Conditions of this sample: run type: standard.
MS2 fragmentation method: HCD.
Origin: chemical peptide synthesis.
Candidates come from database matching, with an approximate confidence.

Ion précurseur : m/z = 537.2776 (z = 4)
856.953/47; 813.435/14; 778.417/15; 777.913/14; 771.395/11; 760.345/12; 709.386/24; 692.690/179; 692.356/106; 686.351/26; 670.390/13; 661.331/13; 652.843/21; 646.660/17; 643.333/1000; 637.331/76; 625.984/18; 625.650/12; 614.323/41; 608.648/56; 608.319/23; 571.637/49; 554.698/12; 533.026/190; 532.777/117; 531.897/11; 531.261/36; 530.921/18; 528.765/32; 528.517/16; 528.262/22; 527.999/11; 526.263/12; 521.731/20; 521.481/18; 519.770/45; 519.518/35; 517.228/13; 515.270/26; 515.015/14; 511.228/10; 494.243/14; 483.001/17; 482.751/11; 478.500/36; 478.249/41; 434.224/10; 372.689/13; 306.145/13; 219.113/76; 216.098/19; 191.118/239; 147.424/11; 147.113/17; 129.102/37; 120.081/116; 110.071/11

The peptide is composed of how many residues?
19 residues in total.

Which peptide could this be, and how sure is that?
AFSQSAHLAQHQRIHTGEK 99%

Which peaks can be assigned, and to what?
147.113 -> y(1) +K | 434.224 -> y(4) +TGE | 652.843 -> y(11)^2 | 709.386 -> y(12)^2 +L | 777.913 -> y(13)^2 +H | 813.435 -> y(14)^2 +A | 614.323 -> y(16)^3 +QS | 643.333 -> y(17)^3 +S | 482.751 -> y(17)^4 | 692.356 -> y(18)^3 +F | 519.518 -> y(18)^4 | 219.113 -> b(2) +AF | 306.145 -> b(3) +S | 129.102 -> y(1)-H2O | 608.319 -> y(10)-H2O^2 | 191.118 -> a(2) | 532.777 -> prec-H2O^4 | 533.026 -> prec-NH3^4 | 216.098 -> internal-SQ | 110.071 -> immonium H | 120.081 -> immonium F | 483.001 -> y(17)^4 iso1 | 519.770 -> y(18)^4 iso1 | 692.690 -> y(18)^3 iso1 | 778.417 -> y(13)^2 iso1